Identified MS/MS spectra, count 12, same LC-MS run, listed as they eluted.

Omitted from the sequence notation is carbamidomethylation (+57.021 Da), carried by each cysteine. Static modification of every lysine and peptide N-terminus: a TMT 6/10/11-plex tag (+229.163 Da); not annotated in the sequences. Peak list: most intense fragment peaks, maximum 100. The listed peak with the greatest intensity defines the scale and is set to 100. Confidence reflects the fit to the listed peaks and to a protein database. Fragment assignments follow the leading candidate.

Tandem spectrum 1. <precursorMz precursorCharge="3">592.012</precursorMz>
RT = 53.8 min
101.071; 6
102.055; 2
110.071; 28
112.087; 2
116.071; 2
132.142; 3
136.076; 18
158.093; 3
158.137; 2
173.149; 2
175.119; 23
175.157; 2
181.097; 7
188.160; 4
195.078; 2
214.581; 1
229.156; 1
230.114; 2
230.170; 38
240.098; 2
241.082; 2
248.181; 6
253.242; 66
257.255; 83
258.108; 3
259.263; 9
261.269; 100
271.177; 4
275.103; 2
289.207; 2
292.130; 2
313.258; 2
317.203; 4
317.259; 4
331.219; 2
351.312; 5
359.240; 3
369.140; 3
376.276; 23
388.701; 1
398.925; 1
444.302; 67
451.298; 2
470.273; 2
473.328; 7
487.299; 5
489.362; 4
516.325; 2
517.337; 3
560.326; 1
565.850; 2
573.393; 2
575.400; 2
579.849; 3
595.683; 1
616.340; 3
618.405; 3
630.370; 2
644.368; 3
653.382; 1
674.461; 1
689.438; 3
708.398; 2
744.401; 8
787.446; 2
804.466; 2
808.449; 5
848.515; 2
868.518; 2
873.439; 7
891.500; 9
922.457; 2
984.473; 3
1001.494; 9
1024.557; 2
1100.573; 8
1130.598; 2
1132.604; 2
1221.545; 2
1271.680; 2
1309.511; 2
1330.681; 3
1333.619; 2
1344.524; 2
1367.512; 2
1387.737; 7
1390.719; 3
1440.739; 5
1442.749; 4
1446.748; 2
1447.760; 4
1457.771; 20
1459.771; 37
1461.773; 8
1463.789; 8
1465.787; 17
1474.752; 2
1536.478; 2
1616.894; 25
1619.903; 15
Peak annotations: 101.071 [immonium Q], 102.055 [immonium E], 112.087 [immonium R-NH3], 158.093 [y1-NH3], 175.119 [y1], 230.170 [intact tag], 271.177 [y2-NH3], 289.207 [a1], 317.203 [b1], 359.240 [y3], 451.298 [b4++], 470.273 [y4-NH3], 487.299 [y4], 579.849 [b6++], 616.340 [y5], 644.368 [b7++], 674.461 [b2], 708.398 [b8++], 744.401 [y6], 873.439 [y7], 984.473 [y8-NH3], 1001.494 [y8], 1100.573 [y9]
Sequence: SKVQEQEQAIR
Conf.: fairly confident, 90%
PTMs: only the fixed ones | Chemical formula: C70[13C]8H134N20[15N]2O24 | Intensity explained: 17% | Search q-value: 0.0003 | Neutral mass: 1773.014 Da

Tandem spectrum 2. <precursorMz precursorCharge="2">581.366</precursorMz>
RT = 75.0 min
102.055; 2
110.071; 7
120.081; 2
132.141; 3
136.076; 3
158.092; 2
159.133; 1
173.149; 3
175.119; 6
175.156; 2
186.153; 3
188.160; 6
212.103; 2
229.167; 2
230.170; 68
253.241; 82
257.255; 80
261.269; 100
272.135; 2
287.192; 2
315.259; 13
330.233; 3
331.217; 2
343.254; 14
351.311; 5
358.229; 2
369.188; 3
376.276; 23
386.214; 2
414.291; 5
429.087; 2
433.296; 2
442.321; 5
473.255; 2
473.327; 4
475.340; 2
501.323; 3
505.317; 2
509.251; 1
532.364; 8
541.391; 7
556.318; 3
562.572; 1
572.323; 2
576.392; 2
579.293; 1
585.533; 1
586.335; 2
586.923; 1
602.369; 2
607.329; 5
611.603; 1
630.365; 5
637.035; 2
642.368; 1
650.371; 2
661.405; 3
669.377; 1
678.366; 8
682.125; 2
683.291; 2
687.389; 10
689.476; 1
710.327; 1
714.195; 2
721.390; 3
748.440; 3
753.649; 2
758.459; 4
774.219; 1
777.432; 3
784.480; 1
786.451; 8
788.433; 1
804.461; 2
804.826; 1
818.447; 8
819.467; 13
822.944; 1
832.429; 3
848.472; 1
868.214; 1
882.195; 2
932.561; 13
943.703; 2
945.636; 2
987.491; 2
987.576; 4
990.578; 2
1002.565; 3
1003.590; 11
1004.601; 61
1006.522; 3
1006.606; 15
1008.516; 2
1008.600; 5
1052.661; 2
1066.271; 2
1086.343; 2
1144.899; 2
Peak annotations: 102.055 [immonium E], 230.170 [intact tag], 315.259 [a1], 343.254 [b1], 376.276 [y1], 414.291 [b2], 473.327 [a3], 475.340 [y2], 501.323 [b3], 532.364 [y3], 602.369 [a4], 630.365 [b4], 661.405 [y4], 669.377 [b5-H2O], 687.389 [b5], 748.440 [y5], 758.459 [a6], 786.451 [b6], 819.467 [y6]
Sequence: LASEGVK
Conf.: confident, 99%
PTMs: only the fixed ones | Chemical formula: C46[13C]8H94N10[15N]2O15 | Intensity explained: 26% | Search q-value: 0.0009 | Neutral mass: 1160.717 Da

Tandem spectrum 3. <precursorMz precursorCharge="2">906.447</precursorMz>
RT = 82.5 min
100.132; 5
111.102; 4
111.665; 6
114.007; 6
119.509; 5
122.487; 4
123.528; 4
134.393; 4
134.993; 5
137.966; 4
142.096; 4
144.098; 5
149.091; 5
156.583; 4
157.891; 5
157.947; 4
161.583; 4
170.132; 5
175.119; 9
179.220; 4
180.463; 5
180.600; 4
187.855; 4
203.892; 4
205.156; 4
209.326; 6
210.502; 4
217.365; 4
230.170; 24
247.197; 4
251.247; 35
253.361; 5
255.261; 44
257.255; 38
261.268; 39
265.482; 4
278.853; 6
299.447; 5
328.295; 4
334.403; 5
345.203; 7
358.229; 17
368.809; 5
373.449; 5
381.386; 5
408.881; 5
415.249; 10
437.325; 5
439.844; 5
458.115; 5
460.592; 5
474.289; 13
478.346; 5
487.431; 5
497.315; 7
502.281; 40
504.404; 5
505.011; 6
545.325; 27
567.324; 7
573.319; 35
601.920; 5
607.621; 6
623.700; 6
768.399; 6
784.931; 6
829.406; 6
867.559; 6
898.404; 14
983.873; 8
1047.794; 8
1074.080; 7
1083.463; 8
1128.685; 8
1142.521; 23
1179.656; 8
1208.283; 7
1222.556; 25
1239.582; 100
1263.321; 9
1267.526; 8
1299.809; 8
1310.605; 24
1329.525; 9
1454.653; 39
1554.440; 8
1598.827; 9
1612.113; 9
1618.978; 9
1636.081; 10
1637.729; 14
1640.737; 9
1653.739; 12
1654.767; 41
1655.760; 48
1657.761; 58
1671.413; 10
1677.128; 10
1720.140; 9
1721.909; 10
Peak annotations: 175.119 [y1], 230.170 [intact tag], 358.229 [b1], 415.249 [b2], 474.289 [a3], 502.281 [b3], 545.325 [a4], 573.319 [b4], 898.404 [y10], 1142.521 [y12], 1222.556 [y13-NH3], 1239.582 [y13], 1310.605 [y14], 1454.653 [y16]
Sequence: QGSAPPFSGGYAGGSSR
Conf.: fairly confident, 90%
PTMs: only the fixed ones | Chemical formula: C75[13C]4H119N22[15N]O26 | Intensity explained: 34% | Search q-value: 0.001 | Neutral mass: 1810.879 Da

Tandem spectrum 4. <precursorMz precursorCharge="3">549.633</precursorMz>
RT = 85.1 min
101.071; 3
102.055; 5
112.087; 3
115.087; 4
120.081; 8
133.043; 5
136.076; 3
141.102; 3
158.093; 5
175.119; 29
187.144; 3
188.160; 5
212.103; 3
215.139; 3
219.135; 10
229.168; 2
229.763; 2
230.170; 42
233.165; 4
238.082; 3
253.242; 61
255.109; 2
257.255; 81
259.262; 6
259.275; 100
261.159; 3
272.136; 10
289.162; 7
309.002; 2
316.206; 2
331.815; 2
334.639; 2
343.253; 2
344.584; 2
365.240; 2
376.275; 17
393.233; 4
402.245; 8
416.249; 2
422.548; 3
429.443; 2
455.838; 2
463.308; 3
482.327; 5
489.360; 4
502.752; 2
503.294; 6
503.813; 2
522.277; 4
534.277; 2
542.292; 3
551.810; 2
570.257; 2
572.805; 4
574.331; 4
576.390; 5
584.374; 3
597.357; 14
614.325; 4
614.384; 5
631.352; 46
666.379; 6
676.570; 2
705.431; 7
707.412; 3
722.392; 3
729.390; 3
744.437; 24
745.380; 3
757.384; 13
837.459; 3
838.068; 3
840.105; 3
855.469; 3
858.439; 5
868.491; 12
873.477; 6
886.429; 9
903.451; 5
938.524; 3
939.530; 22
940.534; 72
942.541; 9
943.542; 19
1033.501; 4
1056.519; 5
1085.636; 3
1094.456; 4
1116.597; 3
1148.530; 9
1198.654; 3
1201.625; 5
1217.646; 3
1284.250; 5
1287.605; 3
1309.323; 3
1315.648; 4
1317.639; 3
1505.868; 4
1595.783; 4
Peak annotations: 102.055 [immonium E], 112.087 [immonium R-NH3], 133.043 [immonium C(cam)], 158.093 [y1-NH3], 175.119 [y1], 230.170 [intact tag], 272.136 [y2-NH3], 289.162 [y2], 343.253 [b1], 402.245 [y3], 482.327 [b2-NH3], 503.294 [y4], 572.805 [b8++], 574.331 [y5], 597.357 [b3-NH3], 614.325 [y6-NH3], 614.384 [b3], 631.352 [y6], 744.437 [y7], 757.384 [b4-NH3], 855.469 [y8-H2O], 873.477 [y8], 886.429 [b5-NH3], 903.451 [b5], 1033.501 [y9], 1148.530 [y10], 1287.605 [y11-NH3]
Sequence: LRDCELGATLNR
Conf.: confident, 99%
PTMs: only the fixed ones | Chemical formula: C65[13C]4H120N21[15N]O22S | Intensity explained: 32% | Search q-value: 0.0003 | Neutral mass: 1645.877 Da

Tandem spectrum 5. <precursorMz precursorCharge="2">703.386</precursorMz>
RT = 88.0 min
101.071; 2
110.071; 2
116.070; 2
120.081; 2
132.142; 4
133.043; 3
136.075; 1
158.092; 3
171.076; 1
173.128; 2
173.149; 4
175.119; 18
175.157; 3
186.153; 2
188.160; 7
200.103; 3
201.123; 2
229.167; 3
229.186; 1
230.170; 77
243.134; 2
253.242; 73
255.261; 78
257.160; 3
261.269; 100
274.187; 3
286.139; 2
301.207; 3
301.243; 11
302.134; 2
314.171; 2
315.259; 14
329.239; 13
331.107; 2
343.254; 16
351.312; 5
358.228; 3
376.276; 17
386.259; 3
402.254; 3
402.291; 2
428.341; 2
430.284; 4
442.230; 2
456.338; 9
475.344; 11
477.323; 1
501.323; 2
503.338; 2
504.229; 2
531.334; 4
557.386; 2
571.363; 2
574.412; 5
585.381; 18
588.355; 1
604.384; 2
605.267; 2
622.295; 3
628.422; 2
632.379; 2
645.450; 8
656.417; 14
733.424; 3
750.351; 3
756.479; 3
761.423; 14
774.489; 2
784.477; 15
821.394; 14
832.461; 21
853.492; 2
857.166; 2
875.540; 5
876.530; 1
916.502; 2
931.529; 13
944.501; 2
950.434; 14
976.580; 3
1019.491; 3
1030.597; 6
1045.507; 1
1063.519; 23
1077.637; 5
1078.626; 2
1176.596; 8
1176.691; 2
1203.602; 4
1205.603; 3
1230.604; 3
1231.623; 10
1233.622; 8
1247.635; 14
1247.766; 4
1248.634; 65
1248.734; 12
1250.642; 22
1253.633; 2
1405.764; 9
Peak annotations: 101.071 [immonium Q], 133.043 [immonium C(cam)], 158.092 [y1-NH3], 175.119 [y1], 230.170 [intact tag], 257.160 [y2-NH3], 274.187 [y2], 315.259 [a1], 343.254 [b1], 428.341 [a2], 456.338 [b2], 557.386 [a3], 585.381 [b3], 605.267 [y5-NH3], 622.295 [y5], 628.422 [a4], 656.417 [b4], 750.351 [y6], 756.479 [a5], 784.477 [b5], 821.394 [y7], 944.501 [b6], 950.434 [y8], 1045.507 [y9-H2O], 1063.519 [y9], 1405.764 [prec]
Sequence: LLEAQCSTVR
Conf.: confident, 99%
PTMs: only the fixed ones | Chemical formula: C56[13C]4H105N16[15N]O19S | Intensity explained: 30% | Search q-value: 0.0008 | Neutral mass: 1404.757 Da
Apparently also in the isolation window: VTTTEAVVK/2 at m/z 703.44, with 376.276 [y1], 430.284 [b2], 475.344 [y2], 531.334 [b3], 574.412 [y3], 632.379 [b4], 645.450 [y4], 761.423 [b5], 774.489 [y5], 832.461 [b6], 875.540 [y6], 931.529 [b7], 976.580 [y7], 1030.597 [b8], 1077.637 [y8]

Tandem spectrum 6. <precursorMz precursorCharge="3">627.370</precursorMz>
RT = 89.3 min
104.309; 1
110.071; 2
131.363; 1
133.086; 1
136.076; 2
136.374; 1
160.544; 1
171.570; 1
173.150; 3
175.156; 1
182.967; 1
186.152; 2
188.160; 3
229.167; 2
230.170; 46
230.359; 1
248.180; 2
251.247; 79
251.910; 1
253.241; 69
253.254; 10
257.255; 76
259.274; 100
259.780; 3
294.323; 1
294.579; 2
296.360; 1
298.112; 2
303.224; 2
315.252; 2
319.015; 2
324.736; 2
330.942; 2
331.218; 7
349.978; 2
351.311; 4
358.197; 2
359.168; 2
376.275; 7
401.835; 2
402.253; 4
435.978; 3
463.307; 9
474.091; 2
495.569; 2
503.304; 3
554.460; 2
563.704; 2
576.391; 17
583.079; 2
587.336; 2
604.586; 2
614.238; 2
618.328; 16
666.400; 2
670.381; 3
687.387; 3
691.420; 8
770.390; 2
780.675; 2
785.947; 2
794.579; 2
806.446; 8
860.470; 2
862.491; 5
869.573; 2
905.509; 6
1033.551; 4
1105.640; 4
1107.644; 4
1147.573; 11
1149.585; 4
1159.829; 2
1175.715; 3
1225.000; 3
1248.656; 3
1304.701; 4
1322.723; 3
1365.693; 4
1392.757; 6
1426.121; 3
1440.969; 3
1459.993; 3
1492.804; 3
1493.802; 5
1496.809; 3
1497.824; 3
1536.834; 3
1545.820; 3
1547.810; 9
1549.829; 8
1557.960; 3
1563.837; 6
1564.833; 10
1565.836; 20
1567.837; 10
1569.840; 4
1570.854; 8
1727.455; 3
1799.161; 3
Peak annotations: 230.170 [intact tag], 303.224 [a1], 331.218 [b1], 376.275 [y1], 402.253 [b2], 463.307 [y2], 503.304 [b3], 576.391 [y3], 618.328 [b4], 691.420 [y4], 806.446 [y5], 905.509 [y6], 1304.701 [b8]
Sequence: TATDKVDDLSK
Conf.: fairly confident, 90%
PTMs: only the fixed ones | Chemical formula: C73[13C]12H145N16[15N]3O27 | Intensity explained: 19% | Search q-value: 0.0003 | Neutral mass: 1879.088 Da

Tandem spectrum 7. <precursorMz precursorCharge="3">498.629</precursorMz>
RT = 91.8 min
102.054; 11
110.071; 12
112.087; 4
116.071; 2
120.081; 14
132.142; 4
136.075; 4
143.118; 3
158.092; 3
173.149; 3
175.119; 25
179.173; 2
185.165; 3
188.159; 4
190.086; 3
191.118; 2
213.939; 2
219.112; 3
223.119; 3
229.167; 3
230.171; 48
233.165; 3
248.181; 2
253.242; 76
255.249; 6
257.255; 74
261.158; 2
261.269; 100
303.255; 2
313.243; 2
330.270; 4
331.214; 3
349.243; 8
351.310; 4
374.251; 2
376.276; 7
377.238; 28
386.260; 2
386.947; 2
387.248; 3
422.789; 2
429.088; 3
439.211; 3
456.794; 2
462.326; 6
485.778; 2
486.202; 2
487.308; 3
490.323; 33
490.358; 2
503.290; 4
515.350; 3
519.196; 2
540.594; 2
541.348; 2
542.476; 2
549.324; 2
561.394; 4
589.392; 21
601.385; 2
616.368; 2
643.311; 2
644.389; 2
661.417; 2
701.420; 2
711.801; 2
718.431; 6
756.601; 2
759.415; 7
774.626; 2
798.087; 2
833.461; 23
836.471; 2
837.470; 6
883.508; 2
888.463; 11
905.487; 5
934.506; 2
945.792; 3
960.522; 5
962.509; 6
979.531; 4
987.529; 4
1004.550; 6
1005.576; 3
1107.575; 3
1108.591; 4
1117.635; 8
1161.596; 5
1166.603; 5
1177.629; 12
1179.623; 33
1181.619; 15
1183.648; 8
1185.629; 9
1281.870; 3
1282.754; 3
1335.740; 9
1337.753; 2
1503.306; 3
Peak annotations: 102.054 [immonium E], 112.087 [immonium R-NH3], 120.081 [immonium F], 158.092 [y1-NH3], 175.119 [y1], 230.171 [intact tag], 331.214 [y3++], 349.243 [a1], 377.238 [b1], 462.326 [a2], 490.323 [b2], 515.350 [y2-NH3], 561.394 [a3], 589.392 [b3], 644.389 [y3-NH3], 661.417 [y3], 718.431 [b4], 759.415 [y4-NH3], 833.461 [b5], 888.463 [y5-NH3], 905.487 [y5], 934.506 [a6], 962.509 [b6], 987.529 [y6-NH3], 1004.550 [y6], 1117.635 [y7]
Sequence: FLVEDEKR
Conf.: confident, 99%
PTMs: only the fixed ones | Chemical formula: C62[13C]8H114N14[15N]2O19 | Intensity explained: 36% | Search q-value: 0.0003 | Neutral mass: 1492.865 Da

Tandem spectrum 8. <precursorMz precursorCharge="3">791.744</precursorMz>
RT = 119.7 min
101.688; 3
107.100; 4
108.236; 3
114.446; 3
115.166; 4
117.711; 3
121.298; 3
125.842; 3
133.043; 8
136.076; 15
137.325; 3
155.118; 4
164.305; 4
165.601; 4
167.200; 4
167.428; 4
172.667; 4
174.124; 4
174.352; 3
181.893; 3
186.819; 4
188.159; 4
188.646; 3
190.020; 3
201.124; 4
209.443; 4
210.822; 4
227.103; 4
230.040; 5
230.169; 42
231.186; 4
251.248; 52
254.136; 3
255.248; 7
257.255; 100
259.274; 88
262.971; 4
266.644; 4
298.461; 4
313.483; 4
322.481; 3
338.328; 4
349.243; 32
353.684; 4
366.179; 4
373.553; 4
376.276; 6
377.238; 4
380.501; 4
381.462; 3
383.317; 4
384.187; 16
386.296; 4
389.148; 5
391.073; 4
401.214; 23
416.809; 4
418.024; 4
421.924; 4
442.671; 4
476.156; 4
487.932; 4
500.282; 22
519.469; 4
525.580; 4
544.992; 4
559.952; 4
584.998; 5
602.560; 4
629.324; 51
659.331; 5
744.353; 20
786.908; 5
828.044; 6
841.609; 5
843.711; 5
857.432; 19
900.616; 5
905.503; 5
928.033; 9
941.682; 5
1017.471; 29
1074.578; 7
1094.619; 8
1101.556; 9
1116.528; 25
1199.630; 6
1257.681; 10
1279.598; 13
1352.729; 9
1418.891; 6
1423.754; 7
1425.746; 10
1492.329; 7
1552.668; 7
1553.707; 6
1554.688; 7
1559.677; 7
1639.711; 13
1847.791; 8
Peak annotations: 133.043 [immonium C(cam)], 136.076 [immonium Y], 230.169 [intact tag], 349.243 [a1], 377.238 [b1], 384.187 [y3-NH3], 389.148 [CID internal], 401.214 [y3], 500.282 [y4], 629.324 [y5], 744.353 [y6], 857.432 [y7], 1017.471 [y8], 1094.619 [b6], 1116.528 [y9], 1257.681 [b7], 1279.598 [y10], 1552.668 [y13], 1639.711 [y14]
Sequence: FKSGSEYVCIDEVPER
Conf.: confident, 99%
PTMs: only the fixed ones | Chemical formula: C99[13C]8H167N23[15N]2O33S | Intensity explained: 38% | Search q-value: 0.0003 | Neutral mass: 2372.210 Da

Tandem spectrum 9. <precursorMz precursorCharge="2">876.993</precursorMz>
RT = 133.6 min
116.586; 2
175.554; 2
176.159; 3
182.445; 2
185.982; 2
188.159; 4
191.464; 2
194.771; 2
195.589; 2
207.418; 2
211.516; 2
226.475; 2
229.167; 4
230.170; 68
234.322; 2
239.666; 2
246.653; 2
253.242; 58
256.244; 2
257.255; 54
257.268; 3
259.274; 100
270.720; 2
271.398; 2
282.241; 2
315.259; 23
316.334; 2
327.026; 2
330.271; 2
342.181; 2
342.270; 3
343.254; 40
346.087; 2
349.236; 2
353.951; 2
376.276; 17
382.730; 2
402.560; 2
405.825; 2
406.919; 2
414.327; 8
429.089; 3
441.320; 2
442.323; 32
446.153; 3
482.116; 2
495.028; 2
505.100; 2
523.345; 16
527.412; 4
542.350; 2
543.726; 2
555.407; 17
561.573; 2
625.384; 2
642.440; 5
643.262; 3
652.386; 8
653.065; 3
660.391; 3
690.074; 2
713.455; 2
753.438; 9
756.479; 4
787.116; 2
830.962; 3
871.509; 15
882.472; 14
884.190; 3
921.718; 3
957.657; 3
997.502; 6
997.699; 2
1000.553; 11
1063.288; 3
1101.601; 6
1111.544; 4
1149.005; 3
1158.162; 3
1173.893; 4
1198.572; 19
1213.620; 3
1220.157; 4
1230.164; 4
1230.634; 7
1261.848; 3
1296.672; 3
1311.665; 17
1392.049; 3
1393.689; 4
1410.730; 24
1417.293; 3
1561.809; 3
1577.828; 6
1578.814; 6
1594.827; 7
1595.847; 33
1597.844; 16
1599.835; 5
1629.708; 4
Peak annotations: 230.170 [intact tag], 315.259 [a1], 343.254 [b1], 376.276 [y1], 414.327 [a2], 442.323 [b2], 446.153 [SNDE internal], 523.345 [y2], 527.412 [a3], 555.407 [b3], 642.440 [b4], 652.386 [y3], 753.438 [y4], 756.479 [b5], 871.509 [b6], 882.472 [y5], 997.502 [y6], 1000.553 [b7], 1101.601 [b8], 1111.544 [y7], 1198.572 [y8], 1213.620 [b9-NH3], 1230.634 [b9], 1311.665 [y9], 1410.730 [y10]
Sequence: IVISNDETEFK
Conf.: confident, 99%
PTMs: only the fixed ones | Chemical formula: C73[13C]8H131N15[15N]2O25 | Intensity explained: 46% | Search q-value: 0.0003 | Neutral mass: 1751.971 Da

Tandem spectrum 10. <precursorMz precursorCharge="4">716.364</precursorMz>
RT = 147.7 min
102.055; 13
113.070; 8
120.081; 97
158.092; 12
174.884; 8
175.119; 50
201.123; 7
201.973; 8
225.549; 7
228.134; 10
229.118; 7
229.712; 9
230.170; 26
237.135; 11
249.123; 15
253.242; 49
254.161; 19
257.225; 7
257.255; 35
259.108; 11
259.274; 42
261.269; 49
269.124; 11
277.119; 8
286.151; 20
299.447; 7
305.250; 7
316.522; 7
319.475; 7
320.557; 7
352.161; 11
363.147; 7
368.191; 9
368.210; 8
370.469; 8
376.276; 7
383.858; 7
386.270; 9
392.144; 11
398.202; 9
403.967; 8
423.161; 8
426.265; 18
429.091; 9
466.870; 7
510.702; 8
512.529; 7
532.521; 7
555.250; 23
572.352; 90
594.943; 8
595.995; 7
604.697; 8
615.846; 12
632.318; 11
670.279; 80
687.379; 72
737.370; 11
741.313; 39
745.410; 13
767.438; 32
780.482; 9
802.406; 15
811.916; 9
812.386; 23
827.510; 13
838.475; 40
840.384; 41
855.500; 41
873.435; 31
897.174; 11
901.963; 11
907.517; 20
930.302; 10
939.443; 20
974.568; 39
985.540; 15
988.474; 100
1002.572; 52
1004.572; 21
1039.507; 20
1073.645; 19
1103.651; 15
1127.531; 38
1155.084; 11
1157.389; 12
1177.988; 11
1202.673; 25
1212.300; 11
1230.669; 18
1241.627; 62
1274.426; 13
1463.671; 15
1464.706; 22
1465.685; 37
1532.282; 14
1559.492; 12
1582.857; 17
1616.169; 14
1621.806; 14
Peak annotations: 102.055 [immonium E], 120.081 [immonium F], 158.092 [y1-NH3], 175.119 [y1], 201.123 [VE-CO internal], 228.134 [VQ internal], 229.118 [VE internal], 230.170 [intact tag], 249.123 [EF-CO internal], 254.161 [PR internal], 259.108 [EF-H2O internal], 277.119 [EF internal], 286.151 [y2-NH3], 386.270 [b1], 392.144 [FED internal], 426.265 [b2-NH3], 555.250 [PRDAD internal], 572.352 [y5], 615.846 [b9++], 670.279 [PRDADD internal], 687.379 [y6], 767.438 [b5-NH3], 802.406 [y7], 827.510 [a6], 838.475 [b6-NH3], 855.500 [b6], 873.435 [y8], 985.540 [b7-NH3], 988.474 [y9], 1002.572 [b7], 1127.531 [y10-NH3], 1230.669 [b9], 1241.627 [y11], 1621.806 [b12]
Sequence: RGPPFAFVEFEDPRDADDAVVQR
Conf.: confident, 99%
PTMs: only the fixed ones | Chemical formula: C125[13C]4H193N34[15N]O39 | Intensity explained: 52% | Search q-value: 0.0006 | Neutral mass: 2861.427 Da

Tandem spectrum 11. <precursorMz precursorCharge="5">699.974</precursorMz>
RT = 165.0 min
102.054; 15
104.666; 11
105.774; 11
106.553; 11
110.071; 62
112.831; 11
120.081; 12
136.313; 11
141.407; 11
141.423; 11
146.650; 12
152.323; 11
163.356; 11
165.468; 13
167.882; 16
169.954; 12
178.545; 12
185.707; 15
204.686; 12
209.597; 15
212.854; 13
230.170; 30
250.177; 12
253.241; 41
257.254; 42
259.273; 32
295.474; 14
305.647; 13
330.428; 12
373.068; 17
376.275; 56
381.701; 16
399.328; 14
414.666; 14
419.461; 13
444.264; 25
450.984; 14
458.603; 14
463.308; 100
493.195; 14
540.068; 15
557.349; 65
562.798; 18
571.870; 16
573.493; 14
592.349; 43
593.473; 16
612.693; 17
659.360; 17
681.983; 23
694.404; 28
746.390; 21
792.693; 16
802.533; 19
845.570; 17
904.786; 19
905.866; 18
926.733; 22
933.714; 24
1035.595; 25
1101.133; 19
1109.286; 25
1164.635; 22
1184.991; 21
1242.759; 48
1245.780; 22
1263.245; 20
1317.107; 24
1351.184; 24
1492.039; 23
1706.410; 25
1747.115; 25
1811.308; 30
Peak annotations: 102.054 [immonium E], 110.071 [immonium H], 230.170 [intact tag], 376.275 [y1], 444.264 [b2], 463.308 [y2], 557.349 [b3], 592.349 [y3], 694.404 [b4], 746.390 [y5-NH3], 1035.595 [b7], 1164.635 [b8]
Sequence: DVLHLLDEHLLKEATEDTDSGNESK
Conf.: fairly confident, 90%
PTMs: only the fixed ones | Chemical formula: C142[13C]12H250N35[15N]3O53 | Intensity explained: 31% | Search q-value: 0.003 | Neutral mass: 3494.834 Da

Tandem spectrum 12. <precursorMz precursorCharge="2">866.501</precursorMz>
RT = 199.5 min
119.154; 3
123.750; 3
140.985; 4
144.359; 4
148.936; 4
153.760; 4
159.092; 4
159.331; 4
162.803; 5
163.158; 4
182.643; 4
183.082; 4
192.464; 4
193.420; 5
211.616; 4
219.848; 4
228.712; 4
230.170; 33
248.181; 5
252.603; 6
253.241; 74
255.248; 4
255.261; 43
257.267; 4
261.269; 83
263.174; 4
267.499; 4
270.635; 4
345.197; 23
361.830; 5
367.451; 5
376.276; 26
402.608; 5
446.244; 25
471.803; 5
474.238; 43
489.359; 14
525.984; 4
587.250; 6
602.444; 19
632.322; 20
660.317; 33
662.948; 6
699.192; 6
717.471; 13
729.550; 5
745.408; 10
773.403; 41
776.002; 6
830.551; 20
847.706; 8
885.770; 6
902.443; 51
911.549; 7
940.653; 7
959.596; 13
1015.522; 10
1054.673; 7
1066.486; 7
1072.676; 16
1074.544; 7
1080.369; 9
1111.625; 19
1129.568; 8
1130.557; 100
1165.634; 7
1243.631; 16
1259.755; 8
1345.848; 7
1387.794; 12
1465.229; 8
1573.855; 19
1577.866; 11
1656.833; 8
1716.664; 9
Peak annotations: 159.092 [immonium W], 230.170 [intact tag], 345.197 [b1], 376.276 [y1], 446.244 [a2], 474.238 [b2], 489.359 [y2], 602.444 [y3], 632.322 [a3], 660.317 [b3], 717.471 [y4], 745.408 [a4], 773.403 [b4], 830.551 [y5], 902.443 [b5], 959.596 [y6], 1015.522 [b6], 1054.673 [y7-H2O], 1072.676 [y7], 1130.557 [b7], 1243.631 [b8], 1387.794 [y9]
Sequence: DEWLELDLIK
Conf.: confident, 99%
PTMs: only the fixed ones | Chemical formula: C75[13C]8H132N14[15N]2O23 | Intensity explained: 52% | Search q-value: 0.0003 | Neutral mass: 1730.987 Da

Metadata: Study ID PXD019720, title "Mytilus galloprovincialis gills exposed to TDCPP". The sample material stems from Mytilus galloprovincialis. Recorded for this sample: run type: fraction series; material: gills; mixed conditions: control, solvent control (acetone) and TDCPP 10 µg/L at 7 and 28 days; extract: high pH reversed-phase peptide fraction; fraction: fraction 4. The enzyme used for digestion was trypsin. Instrument for these spectra: LTQ Orbitrap Elite.